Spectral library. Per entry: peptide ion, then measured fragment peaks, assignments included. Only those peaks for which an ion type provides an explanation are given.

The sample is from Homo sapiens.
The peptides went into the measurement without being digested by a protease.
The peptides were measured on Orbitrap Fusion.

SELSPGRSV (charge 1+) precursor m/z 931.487
	217.082 14 [b2]
	330.166 5 [b3]
	417.199 12 [b4]
	498.267 79 [y5-NH3]
	515.294 40 [y5]
	585.300 23 [y6-NH3]
	602.326 5 [y6]
	699.381 5 [a7]
	715.412 100 [y7]
	727.379 34 [b7]
	786.411 13 [a8]
	814.407 20 [b8]
	913.475 40 [parent-H2O]
	914.460 7 [parent-NH3]
ID confidence: very strong, 99%

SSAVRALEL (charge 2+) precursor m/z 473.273
	102.055 19 [Imm-E]
	132.102 27 [y1]
	147.076 27 [a2]
	157.061 12 [b2-H2O]
	175.072 15 [b2]
	228.098 10 [b3-H2O]
	243.134 28 [y2-H2O]
	327.214 5 [AVR internal]
	501.279 27 [b5]
	544.322 16 [a6]
	572.316 27 [b6]
	601.368 18 [y5]
	657.406 48 [a7]
	685.400 31 [b7]
	700.436 34 [y6]
	753.463 10 [y7-H2O]
	771.473 100 [y7]
	786.449 40 [a8]
	814.443 54 [b8]
	858.504 23 [y8]
ID confidence: very strong, 99%

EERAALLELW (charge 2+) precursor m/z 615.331
	102.054 2 [a1]
	159.092 5 [Imm-W]
	205.097 16 [y1]
	215.139 2 [LE-CO internal]
	243.134 2 [LE internal]
	318.181 7 [y2]
	415.195 2 [b3]
	539.257 1 [b5-H2O]
	540.241 2 [b5-NH3]
	557.267 3 [b5]
	642.358 5 [a6]
	652.342 3 [b6-H2O]
	653.328 2 [b6-NH3]
	670.353 17 [b6]
	755.442 9 [a7]
	765.426 2 [b7-H2O]
	783.437 26 [b7]
	884.484 30 [a8]
	894.468 7 [b8-H2O]
	895.458 1 [b8-NH3]
	912.480 100 [b8]
	997.568 19 [a9]
	1025.563 19 [b9]
ID confidence: very strong, 99%

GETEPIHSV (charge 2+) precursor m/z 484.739
	102.055 30 [Imm-E]
	110.071 69 [Imm-H]
	159.077 65 [a2]
	187.072 52 [b2]
	203.103 30 [ET-CO internal]
	205.119 9 [y2]
	213.087 16 [ET-H2O internal]
	223.156 9 [IH-CO internal]
	225.099 28 [HS internal]
	231.098 22 [ET internal]
	251.151 17 [IH internal]
	270.109 27 [b3-H2O]
	288.120 12 [b3]
	324.167 52 [y3-H2O]
	342.178 100 [y3]
	348.203 37 [PIH internal]
	435.236 17 [PIHS internal]
	534.304 25 [y5-H2O]
	552.315 90 [y5]
	663.348 19 [y6-H2O]
	782.407 18 [y7]
ID confidence: very strong, 99%

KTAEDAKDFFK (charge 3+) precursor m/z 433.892
	102.055 5 [Imm-E]
	120.081 38 [Imm-F]
	129.102 100 [y1-H2O]
	130.086 16 [y1-NH3]
	147.113 21 [y1]
	212.140 3 [b2-H2O]
	213.124 3 [b2-NH3]
	230.150 7 [b2]
	294.181 15 [y2]
	315.167 4 [DAK internal]
	316.114 10 [AED internal]
	430.196 3 [DAKD internal]
	441.252 12 [y3]
	556.278 28 [y4]
	684.372 12 [y5]
	755.408 6 [y6]
	870.436 10 [y7]
	999.484 4 [y8]
ID confidence: very strong, 99%

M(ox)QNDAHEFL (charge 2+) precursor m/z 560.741
	101.071 26 [Imm-Q]
	102.055 28 [Imm-E]
	110.071 100 [Imm-H]
	120.081 93 [Imm-F]
	132.102 38 [y1]
	209.104 30 [AH internal]
	212.103 26 [b2-CH4SO]
	267.109 38 [HE internal]
	276.102 25 [b2]
	279.171 36 [y2]
	338.148 32 [AHE internal]
	357.138 45 [b6(2+)]
	413.147 22 [b7-NH3(2+)]
	421.660 48 [b7(2+)]
	438.175 39 [NDAH internal]
	453.174 26 [DAHE internal]
	512.211 35 [b5-CH4SO]
	545.275 36 [y4]
	576.211 63 [b5]
	616.312 22 [y5]
	649.270 29 [b6-CH4SO]
	713.271 40 [b6]
	731.340 24 [y6]
	845.380 49 [y7]
	956.412 31 [y8-NH3]
ID confidence: very strong, 99%